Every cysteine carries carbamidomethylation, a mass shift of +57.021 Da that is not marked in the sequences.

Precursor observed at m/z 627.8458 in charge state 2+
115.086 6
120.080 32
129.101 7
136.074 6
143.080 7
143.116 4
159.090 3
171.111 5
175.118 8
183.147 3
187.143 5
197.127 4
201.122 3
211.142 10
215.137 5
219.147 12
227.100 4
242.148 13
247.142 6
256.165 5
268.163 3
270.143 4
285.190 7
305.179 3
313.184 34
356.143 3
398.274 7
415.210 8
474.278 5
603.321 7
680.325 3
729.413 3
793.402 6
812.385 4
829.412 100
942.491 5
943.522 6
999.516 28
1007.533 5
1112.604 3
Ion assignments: [(175.118, "y_1"), (474.278, "y_3"), (603.321, "y_4"), (829.412, "y_6"), (415.210, "y_6++"), (942.491, "y_7"), (999.516, "y_8"), (1112.604, "y_9"), (143.080, "b_2"), (256.165, "b_3"), (313.184, "b_4"), (812.385, "y_6-NH3"), (115.086, "a_2"), (285.190, "a_4"), (143.116, "int IG-CO"), (171.111, "int IG"), (183.147, "int IP-CO"), (211.142, "int IP"), (227.100, "int PE"), (242.148, "int AIG"), (268.163, "int GIP"), (356.143, "int PEE"), (159.090, "imm W")]
First choice: AAIGIPEEWLR (0.99)
Mods: none
Monoisotopic mass: 1253.6768 Da
Explained intensity: 70%
Bonds covered: 7 of 10
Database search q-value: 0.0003
Neutral mass: 1253.677 Da

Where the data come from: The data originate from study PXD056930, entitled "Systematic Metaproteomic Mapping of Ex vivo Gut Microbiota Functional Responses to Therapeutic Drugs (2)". Sample details: organism: human gut metagenome; material: feces (ex vivo cultured gut microbiota). Enzymatic digestion was performed using trypsin. Run on Orbitrap Exploris 480, fragmented with HCD.